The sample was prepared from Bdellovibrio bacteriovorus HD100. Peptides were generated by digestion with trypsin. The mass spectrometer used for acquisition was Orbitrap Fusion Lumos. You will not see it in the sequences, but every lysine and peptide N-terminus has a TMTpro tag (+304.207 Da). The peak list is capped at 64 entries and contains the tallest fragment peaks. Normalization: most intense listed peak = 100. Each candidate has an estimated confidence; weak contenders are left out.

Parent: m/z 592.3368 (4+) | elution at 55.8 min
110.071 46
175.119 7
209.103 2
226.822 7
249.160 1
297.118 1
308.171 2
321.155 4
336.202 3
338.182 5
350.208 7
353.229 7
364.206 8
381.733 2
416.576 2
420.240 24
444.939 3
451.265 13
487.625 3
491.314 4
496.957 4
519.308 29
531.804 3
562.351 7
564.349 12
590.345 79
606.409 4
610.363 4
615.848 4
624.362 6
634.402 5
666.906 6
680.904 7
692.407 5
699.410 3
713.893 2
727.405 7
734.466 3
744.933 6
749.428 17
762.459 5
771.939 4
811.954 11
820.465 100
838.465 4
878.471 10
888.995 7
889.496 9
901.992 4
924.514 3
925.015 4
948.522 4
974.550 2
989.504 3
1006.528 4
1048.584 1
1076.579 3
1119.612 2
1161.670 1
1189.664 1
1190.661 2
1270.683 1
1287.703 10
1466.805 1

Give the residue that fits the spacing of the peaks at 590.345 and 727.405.
They sit 137.060 apart, and that matches histidine (H) (residue mass 137.059).

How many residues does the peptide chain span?
Its length is 18 residues.

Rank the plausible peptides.
DVAHPVRPAIQEGQILYR - almost certain, 99%

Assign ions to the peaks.
immonium H = 110.07 | y1+ = 175.12 | internal AH = 209.10 | internal VAH = 308.17 | y2-NH3+ = 321.16 | y2+ = 338.18 | internal PVR = 353.23 | b4++ = 364.21 | b9+++ = 416.58 | b1+ = 420.24 | y3+ = 451.27 | a2+ = 491.31 | b11+++ = 496.96 | b2+ = 519.31 | b7-NH3++ = 531.80 | a3+ = 562.35 | y4+ = 564.35 | b3+ = 590.35 | b9-NH3++ = 615.85 | b9++ = 624.36 | internal PVRPAI = 634.40 | b10++ = 680.90 | y5+ = 692.41 | a4+ = 699.41 | y12-NH3++ = 713.89 | b4+ = 727.41 | b11++ = 744.93 | y6+ = 749.43 | y13++ = 771.94 | y14-NH3++ = 811.95 | y14++ = 820.47 | y7+ = 878.47 | y15++ = 889.00 | y15++ M+1 = 889.50 | b14++ = 901.99 | y16++ = 924.51 | y16++ M+1 = 925.02 | y8-NH3+ = 989.50 | y8+ = 1006.53 | y9+ = 1119.61 | y10+ = 1190.66 | y11-NH3+ = 1270.68 | y11+ = 1287.70

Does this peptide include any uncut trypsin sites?
No site was missed.

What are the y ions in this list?
y1, y2, y3, y4, y5, y6, y7, y8, y9, y10, y11, y13, y14, y15 and y16.

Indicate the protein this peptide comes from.
Aerobactin siderophore biosynthesis protein iucB (iucB, Q6MMQ1), residues 127 to 144.

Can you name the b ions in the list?
b1, b2, b3, b4, b9, b10, b11 and b14.